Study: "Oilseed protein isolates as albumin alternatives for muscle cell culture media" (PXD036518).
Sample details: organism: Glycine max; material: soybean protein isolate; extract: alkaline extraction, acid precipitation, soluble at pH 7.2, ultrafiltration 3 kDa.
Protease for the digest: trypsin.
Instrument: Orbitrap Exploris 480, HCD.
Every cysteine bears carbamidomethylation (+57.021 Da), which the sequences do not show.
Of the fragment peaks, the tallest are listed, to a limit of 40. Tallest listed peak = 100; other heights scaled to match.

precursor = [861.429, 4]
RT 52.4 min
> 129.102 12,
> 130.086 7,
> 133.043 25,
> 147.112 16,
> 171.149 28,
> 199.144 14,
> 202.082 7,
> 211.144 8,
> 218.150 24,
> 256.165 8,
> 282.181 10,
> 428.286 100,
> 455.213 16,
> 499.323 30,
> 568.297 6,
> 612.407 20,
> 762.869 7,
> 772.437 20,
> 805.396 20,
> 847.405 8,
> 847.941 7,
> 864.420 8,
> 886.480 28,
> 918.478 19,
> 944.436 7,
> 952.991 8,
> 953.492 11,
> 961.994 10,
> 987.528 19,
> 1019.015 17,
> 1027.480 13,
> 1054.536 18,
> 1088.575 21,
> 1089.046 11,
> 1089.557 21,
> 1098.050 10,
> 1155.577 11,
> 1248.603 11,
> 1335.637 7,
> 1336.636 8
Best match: VVGVNEHEYKPELDIISNASCTTNCLAPLAK
Confidence in the match: 99%
Formula: C148H240N40O50S2; Calculated monoisotopic mass: 3441.6908 Da; Cleavages seen: 20 of 30; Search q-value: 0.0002; Termini: one end was not made by the enzyme
Peaks accounted for:
* 428.286 = y4
* 499.323 = y5
* 171.149 = a2
* 886.480 = y8
* 133.043 = imm(C(cam))
* 218.150 = y2
* 1089.557 = b20-H2O(2+) iso1
* 1088.575 = y10
* 772.437 = y7
* 805.396 = b14(2+)
* 612.407 = y6
* 987.528 = y9
* 918.478 = b16(2+)
* 1054.536 = b19(2+)
* 1019.015 = b18(2+)
* 147.112 = y1
* 455.213 = internal-PELD
* 199.144 = b2
* 1027.480 = b9
* 129.102 = y1-H2O
* 1089.046 = b20-H2O(2+)
* 953.492 = b17-H2O(2+) iso1
* 1155.577 = b10
* 1248.603 = y11
* 961.994 = b17(2+)
* 282.181 = internal-LAP
* 1098.050 = b20(2+)
* 1336.636 = y12 iso1
* 952.991 = b17-H2O(2+)
* 256.165 = b3
* 211.144 = internal-PL
* 864.420 = b8
* 944.436 = b25(3+)
* 130.086 = y1-NH3
* 1335.637 = y12
* 202.082 = internal-SN
* 568.297 = internal-PELDI